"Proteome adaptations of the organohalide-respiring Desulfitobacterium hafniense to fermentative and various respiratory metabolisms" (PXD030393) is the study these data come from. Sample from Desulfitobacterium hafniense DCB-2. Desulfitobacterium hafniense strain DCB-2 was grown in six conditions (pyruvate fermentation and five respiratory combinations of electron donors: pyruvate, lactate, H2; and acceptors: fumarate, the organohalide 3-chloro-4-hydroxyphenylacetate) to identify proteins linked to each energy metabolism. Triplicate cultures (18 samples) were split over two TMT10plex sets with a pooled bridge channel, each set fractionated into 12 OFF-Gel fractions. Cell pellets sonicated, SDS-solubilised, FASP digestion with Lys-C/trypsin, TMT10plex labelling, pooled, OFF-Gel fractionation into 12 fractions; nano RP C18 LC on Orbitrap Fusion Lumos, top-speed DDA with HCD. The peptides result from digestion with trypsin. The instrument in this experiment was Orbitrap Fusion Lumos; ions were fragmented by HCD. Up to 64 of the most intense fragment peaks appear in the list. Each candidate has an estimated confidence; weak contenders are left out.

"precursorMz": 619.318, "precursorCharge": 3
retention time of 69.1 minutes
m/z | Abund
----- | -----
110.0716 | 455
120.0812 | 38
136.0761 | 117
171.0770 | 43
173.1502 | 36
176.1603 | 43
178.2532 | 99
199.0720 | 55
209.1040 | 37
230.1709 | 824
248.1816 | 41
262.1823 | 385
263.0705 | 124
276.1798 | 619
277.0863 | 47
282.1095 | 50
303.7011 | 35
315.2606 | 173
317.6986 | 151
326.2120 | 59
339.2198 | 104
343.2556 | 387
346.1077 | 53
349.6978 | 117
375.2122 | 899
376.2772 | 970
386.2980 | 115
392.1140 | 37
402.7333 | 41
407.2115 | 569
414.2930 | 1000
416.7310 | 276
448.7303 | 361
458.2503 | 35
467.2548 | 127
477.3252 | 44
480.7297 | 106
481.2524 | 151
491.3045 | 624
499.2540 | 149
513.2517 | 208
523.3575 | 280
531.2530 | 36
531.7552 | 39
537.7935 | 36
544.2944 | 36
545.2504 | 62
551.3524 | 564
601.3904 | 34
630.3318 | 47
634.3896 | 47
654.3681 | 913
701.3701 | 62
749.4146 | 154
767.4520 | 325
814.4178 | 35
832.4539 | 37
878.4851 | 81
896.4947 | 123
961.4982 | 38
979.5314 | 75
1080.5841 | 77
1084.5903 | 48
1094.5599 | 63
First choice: [TMT6plex]-LAHM[Oxidation]DM[Oxidation]ELYDK[TMT6plex]
Probability: 99%
Other possibilities: none
Mods: a TMT 6/10/11-plex tag on the N-terminus, oxidation on M4, oxidation on M6 and a TMT 6/10/11-plex tag on K11; Chemical formula: C75[13C]8H132N16[15N]2O25S2; Share of listed intensity explained: 69%; Source protein: Radical SAM domain protein (Dhaf_4175, B8FTU1); Position in protein: 63-73; Species: Desulfitobacterium hafniense; Precursor neutral mass: 1854.932 Da; Order taken from the database: none
Peak labels: b2 (414.2930); y1 (376.2772); y3 (654.3681); intact tag (230.1709); y2 (491.3045); b3 2+ (276.1798); b5 2+ (407.2115); b3 (551.3524); imm. H (110.0716); b1 (343.2556); y4 (767.4520); a3 (523.3575); a1 (315.2606); b5-CH4SO (749.4146); int M[Oxidation]D (263.0705); y5 (896.4947); imm. Y (136.0761); b4 2+ (349.6978); a2 (386.2980); b6 2+ (480.7297); y5-H2O (878.4851); y6-CH4SO (979.5314); y7-CH4SO (1094.5599); b7 2+ (545.2504); int M[Oxidation]E (277.0863); b4-CH4SO (634.3896); int AH (209.1040); int DM[Oxidation]E (392.1140)